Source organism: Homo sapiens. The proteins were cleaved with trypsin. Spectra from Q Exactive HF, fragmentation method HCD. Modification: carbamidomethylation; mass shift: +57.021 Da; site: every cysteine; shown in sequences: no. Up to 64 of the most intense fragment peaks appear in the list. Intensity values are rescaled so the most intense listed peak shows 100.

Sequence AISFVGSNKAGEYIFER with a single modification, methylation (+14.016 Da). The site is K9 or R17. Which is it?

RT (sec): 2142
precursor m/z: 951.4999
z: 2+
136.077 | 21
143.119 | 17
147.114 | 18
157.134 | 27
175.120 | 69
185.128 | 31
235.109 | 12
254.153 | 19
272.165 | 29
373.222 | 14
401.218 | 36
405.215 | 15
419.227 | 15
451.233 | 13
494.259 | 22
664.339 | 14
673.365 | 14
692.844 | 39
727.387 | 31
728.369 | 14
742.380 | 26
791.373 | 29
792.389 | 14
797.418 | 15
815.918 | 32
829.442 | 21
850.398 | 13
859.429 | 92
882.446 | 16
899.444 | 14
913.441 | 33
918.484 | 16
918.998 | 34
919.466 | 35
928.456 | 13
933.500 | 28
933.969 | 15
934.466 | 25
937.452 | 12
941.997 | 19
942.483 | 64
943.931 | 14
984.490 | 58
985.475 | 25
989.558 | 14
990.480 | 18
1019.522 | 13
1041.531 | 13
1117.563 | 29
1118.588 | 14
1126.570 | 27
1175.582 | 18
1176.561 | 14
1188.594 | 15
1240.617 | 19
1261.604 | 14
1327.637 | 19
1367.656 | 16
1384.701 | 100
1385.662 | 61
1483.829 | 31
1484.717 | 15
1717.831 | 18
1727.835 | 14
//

AISFVGSNK[+14.0157]AGEYIFER, with K9 as the site. Agreement with y1 at 175.120, y7 at 913.441 and y8 at 984.490 is found for K9 but not for R17.

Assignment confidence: high, 90%
Peaks accounted for:
- 175.120: y1
- 451.233: y3
- 727.387: y5
- 913.441: y7
- 984.490: y8
- 1126.570: y9
- 1240.617: y10
- 664.339: y11^2
- 1384.701: y12
- 692.844: y12^2
- 742.380: y13^2
- 815.918: y14^2
- 1717.831: y15
- 859.429: y15^2
- 185.128: b2
- 272.165: b3
- 419.227: b4
- 989.558: b10
- 1727.835: b16
- 1367.656: y12-17
- 254.153: b3-18
- 401.218: b4-18
- 157.134: a2
- 942.483: p-18^2
- 235.109: int. SF
- 136.077: immonium Y